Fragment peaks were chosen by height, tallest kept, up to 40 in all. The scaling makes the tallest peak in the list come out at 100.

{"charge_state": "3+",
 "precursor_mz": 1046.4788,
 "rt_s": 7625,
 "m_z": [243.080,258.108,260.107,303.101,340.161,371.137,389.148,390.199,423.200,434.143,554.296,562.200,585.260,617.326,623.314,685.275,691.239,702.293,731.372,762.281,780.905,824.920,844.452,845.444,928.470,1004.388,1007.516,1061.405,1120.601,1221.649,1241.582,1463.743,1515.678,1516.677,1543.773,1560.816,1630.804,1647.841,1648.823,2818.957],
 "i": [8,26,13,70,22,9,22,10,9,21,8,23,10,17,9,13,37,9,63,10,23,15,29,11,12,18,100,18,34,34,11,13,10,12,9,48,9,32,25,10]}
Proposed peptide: (+42.01)-MEMQEANQGGGSEVSPNQTIYINNLNEK
Certainty: secure
Other possibilities: n/a
Modified residues: acetylation on the N-terminus
Monoisotopic mass: 3136.4077 Da
Precursor mass error: +2.2 ppm
Matched intensity: 81%
Bonds covered: 17 of 27
Taxon: Arabidopsis thaliana
Neutral mass: 3136.415 Da
Order not shown by the fragments: M1-E2, N7-Q8, G10-V14, N17-Q18, N24-L25, N26-K28
What each peak is: 258.11 = int. QE, 260.11 = int. MQ, 303.10 = b2+, 340.16 = int. PNQ, 371.14 = int. EMQ-H2O, 389.15 = int. EMQ, 390.20 = y3+, 434.14 = b3+, 554.30 = int. PNQTI, 562.20 = b4+, 617.33 = y5+, 691.24 = b5+, 731.37 = y6+, 762.28 = b6+, 780.91 = y13++, 844.45 = y7+, 1004.39 = b8+, 1007.52 = y8+, 1061.41 = b9+, 1120.60 = y9+, 1221.65 = y10+, 1463.74 = y12+, 1543.77 = y13-NH3+, 1560.82 = y13+, 1630.80 = y14-NH3+, 1647.84 = y14+

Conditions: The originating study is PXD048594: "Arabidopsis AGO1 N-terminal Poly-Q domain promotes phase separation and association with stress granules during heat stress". Sample source (organism): Arabidopsis thaliana. Cleaved with trypsin. The peptides were measured on Q Exactive Plus.